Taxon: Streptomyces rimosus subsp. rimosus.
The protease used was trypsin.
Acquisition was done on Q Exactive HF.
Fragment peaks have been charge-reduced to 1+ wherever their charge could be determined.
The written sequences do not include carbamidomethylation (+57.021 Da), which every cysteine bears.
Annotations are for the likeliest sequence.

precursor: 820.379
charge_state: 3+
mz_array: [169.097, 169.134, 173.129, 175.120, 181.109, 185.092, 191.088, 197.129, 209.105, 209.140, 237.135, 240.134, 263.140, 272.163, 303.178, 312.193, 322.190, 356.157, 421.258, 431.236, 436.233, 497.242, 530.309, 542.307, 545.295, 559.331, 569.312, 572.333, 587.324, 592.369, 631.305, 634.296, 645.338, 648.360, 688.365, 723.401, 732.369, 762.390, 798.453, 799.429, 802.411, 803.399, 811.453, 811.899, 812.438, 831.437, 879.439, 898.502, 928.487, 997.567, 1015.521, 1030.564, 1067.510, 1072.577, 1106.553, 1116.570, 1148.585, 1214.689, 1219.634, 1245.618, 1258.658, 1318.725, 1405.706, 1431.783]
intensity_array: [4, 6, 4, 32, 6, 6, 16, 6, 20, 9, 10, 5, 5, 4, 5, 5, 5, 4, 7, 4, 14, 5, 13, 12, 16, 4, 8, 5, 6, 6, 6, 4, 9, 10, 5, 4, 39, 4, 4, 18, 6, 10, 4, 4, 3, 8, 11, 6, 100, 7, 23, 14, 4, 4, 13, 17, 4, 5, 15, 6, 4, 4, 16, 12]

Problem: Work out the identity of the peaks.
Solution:
y1: 175.12
y3: 303.18
y4: 431.24
y5: 530.31
y6: 645.34
y7: 732.37
y8: 831.44
y9: 928.49
y10: 1015.52
y11: 1116.57
y12: 1245.62
b6: 762.39
b9: 1067.51

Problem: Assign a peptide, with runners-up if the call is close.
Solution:
- KPPYFEGM[Oxidation]TM[Oxidation]ETSPVSDVQGAR (confidence 99%)